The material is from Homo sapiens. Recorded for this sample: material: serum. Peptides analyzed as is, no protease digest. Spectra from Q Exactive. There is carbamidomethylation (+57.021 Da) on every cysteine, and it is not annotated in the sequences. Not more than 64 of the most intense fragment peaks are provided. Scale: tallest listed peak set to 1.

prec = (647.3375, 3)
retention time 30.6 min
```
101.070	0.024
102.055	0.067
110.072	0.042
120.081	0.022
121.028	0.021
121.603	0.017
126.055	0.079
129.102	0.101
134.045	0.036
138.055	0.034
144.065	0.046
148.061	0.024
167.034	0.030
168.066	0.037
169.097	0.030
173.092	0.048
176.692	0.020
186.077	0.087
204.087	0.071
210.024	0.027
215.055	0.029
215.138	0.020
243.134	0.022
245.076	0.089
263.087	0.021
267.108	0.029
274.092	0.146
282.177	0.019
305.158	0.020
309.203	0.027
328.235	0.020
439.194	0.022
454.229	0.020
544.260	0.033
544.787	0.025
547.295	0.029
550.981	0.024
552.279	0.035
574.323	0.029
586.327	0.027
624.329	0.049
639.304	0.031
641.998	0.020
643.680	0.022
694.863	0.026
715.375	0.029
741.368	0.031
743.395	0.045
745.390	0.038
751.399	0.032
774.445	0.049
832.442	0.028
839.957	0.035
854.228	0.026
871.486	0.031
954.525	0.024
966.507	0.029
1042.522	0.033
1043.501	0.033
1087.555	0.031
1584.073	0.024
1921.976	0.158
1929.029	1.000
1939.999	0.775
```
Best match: ATEHLSTLSEKAKPALED
Confidence: 90%
Mods: none
Calculated monoisotopic mass: 1938.9898 Da
Explained intensity: 33%
Protein's organism: Homo sapiens
Measured neutral mass: 1938.991 Da
Order not shown by the fragments: A1-T2, E3-H4, T7-L8, S9-E10, A12-K13, P14-L16
Annotation:
| m/z | ion |
|---|---|
| 134.045 | y1 |
| 263.087 | y2 |
| 544.260 | y5 |
| 743.395 | y7 |
| 871.486 | y8 |
| 1087.555 | y10 |
| 694.863 | y13++ |
| 751.399 | y14++ |
| 173.092 | b2 |
| 439.194 | b4 |
| 552.279 | b5 |
| 639.304 | b6 |
| 245.076 | y2-H2O |
| 1939.999 | precursor |
| 102.055 | immonium E |
| 110.072 | immonium H |